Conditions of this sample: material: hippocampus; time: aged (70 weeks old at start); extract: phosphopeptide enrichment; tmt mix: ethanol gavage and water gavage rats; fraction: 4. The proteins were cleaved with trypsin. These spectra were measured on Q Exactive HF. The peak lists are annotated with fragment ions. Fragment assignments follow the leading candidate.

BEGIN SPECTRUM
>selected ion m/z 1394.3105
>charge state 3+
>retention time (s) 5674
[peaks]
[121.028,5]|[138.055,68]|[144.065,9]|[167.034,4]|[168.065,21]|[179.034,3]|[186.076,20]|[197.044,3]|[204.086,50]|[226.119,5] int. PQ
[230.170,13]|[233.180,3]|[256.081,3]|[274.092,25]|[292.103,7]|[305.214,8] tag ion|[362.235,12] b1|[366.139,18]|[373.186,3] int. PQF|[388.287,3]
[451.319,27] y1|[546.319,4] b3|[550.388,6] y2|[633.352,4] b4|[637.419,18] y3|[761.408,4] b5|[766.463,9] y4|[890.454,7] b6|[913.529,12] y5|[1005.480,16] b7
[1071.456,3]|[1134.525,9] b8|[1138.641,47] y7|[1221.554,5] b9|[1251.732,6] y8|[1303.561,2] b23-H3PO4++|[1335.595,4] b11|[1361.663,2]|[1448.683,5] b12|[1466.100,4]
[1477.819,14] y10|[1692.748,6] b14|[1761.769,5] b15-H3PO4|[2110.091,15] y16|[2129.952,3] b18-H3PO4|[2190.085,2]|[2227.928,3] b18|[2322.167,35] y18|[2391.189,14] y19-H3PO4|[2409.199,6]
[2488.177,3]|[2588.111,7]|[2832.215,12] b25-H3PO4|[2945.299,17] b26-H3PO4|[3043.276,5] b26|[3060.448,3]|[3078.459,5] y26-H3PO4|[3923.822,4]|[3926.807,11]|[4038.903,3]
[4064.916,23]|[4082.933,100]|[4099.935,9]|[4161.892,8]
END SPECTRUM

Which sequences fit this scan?
(+304.21)-GPSSQEDESGGIEDS(+79.97)PDRGAC(+57.02)STPELPQFESVK(+304.21)
Certainty: 98%

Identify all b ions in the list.
b1, b3, b4, b5, b6, b7, b8, b9, b11, b12, b14, b18 and b26.

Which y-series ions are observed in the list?
y1, y2, y3, y4, y5, y7, y8, y10, y16 and y18.

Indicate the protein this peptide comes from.
Band 4.1-like protein 1 (Epb41l1, Q9WTP0), residues 663 to 695.